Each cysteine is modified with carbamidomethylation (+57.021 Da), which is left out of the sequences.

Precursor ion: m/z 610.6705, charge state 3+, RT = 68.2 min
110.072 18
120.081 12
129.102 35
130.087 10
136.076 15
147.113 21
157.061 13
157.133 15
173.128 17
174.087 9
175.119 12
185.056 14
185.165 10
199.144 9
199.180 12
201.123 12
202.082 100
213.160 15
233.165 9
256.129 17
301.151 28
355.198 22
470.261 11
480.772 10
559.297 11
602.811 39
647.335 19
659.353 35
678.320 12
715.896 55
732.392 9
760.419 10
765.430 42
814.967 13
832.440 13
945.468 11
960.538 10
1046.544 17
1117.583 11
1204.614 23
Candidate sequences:
1. SNVVLLSAGEKNEQTIK [almost certain, 99%]
Modified residues: none | Chemical formula: C78H136N22O28 | Error: +0.1 ppm | Explained intensity: 69% | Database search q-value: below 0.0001 | Taxon: Mus musculus | Neutral mass: 1828.990 Da
Assignments: 129.102 y(1)-H2O, 130.087 y(1)-NH3, 147.113 y(1), 173.128 int(LS-CO), 174.087 a(2), 185.056 b(2)-NH3, 185.165 int(VL-CO), 199.144 int(VV), 201.123 int(LS), 202.082 b(2), 213.160 int(VL), 301.151 b(3), 559.297 y(10)(2+), 602.811 y(11)(2+), 659.353 y(12)(2+), 715.896 y(13)(2+), 732.392 y(6), 765.430 y(14)(2+), 814.967 y(15)(2+), 1046.544 y(9), 1117.583 y(10), 1204.614 y(11)

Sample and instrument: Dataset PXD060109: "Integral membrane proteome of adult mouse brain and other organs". The sample analysed here came from Mus musculus. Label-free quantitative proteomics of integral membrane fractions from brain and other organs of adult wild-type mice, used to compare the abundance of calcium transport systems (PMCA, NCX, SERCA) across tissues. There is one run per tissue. Recorded for this sample: genotype: wild type; material: lung; extract: integral membrane fraction (carbonate-extracted); time: adult. Peptides were generated by digestion with trypsin.